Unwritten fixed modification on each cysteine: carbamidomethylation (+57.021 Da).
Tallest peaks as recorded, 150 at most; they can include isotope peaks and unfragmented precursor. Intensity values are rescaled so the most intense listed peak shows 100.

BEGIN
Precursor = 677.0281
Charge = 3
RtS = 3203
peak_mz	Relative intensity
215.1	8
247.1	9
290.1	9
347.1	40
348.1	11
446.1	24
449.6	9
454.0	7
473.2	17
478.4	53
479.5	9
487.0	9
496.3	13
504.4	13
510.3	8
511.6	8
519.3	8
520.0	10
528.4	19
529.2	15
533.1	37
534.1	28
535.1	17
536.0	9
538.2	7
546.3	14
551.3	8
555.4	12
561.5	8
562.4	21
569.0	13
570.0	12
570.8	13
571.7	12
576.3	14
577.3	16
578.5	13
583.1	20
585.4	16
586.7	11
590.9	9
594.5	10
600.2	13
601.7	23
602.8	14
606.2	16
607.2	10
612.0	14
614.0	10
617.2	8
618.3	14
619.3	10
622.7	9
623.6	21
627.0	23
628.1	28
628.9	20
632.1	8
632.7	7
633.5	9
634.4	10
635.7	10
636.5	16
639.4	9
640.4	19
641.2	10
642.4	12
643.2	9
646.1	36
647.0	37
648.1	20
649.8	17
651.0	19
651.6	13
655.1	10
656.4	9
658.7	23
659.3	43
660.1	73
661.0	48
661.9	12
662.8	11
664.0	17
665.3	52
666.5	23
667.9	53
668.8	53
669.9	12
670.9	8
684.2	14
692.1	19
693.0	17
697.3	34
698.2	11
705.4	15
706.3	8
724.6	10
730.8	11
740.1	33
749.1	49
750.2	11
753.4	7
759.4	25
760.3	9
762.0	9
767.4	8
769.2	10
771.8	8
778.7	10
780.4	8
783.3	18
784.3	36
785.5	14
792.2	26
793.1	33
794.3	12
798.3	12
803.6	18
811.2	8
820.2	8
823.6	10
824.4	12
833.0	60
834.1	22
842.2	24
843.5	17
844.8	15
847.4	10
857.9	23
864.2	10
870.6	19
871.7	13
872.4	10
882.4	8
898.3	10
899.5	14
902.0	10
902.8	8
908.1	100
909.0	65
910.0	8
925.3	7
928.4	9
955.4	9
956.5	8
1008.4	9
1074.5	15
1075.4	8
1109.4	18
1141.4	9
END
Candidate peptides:
#1 TITGFQTHSTPVLLSVGDR (near certain)
Molecular formula: C89H145N25O29
Precursor error: -0.8 ppm
Intensity explained: 19%
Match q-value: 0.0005
Observed mass: 2028.062 Da
Residues the ladder does not order: T1-I2, T3-T10, P11-V12, D18-R19
Peak labels:
215.1 b2
290.1 y2
347.1 y3
446.1 y4
478.4 y9^2
533.1 y5
538.2 b10^2
635.7 b12^2
646.1 y6
749.1 b14^2
759.4 y7
760.3 y7 M+1
833.0 b16-H2O^2
908.1 y17^2
955.4 y9
1074.5 b10
1075.4 b10 M+1

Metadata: Digest: trypsin. Tandem mass spectra were obtained by CID. Expect fragment mass errors of up to 0.5 m/z.